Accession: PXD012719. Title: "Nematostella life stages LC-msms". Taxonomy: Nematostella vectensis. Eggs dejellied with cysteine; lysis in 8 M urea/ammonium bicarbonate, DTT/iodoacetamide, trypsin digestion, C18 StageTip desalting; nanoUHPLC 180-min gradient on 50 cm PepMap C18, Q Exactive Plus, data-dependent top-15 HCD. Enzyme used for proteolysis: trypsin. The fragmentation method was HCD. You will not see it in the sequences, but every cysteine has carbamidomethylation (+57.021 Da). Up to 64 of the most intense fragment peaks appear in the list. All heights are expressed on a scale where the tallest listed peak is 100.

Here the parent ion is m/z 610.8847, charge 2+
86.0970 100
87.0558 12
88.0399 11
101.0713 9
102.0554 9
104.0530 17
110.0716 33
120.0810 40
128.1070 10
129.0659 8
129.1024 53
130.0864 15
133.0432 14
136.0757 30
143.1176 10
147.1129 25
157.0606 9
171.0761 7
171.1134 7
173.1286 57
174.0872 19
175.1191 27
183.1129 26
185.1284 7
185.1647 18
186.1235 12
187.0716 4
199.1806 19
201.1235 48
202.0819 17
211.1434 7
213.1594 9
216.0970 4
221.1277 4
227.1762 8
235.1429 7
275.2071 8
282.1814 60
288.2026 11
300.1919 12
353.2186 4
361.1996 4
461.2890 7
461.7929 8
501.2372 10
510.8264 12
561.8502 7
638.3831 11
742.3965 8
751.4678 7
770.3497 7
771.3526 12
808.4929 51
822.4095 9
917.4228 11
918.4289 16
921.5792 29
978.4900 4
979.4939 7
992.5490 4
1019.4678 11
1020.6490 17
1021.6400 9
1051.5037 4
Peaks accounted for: y(1) = 147.1129; y(2) = 275.2071; y(5) = 638.3831; y(6) = 751.4678; y(7) = 808.4929; y(8) = 921.5792; y(8)^2 = 461.2890; y(9) = 1020.6490; y(9)^2 = 510.8264; b(2) = 201.1235; b(3) = 300.1919; y(1)-H2O = 129.1024; y(1)-NH3 = 130.0864; b(2)-H2O = 183.1129; b(3)-H2O = 282.1814; a(2) = 173.1286; int. IG-CO = 143.1176; int. IG = 171.1134; int. VI-CO = 185.1647; int. VI = 213.1594; immonium L/I = 86.0970; immonium Y = 136.0757; y(8)^2 iso1 = 461.7929
Likeliest peptide: VTVIGIYSIKK, probability 99%
Formula: C58H101N13O15 | Calculated monoisotopic mass: 1219.7540 Da | Matched intensity: 58% | Bond coverage: 7 of 10 | Source protein: DNA replication licensing factor MCM5 (NEMVEDRAFT_v1g238608, A7RIT1) | Location: 259-269 | Taxon: Nematostella vectensis | Order not fixed by the main ion series: V1-T2, Y7-I9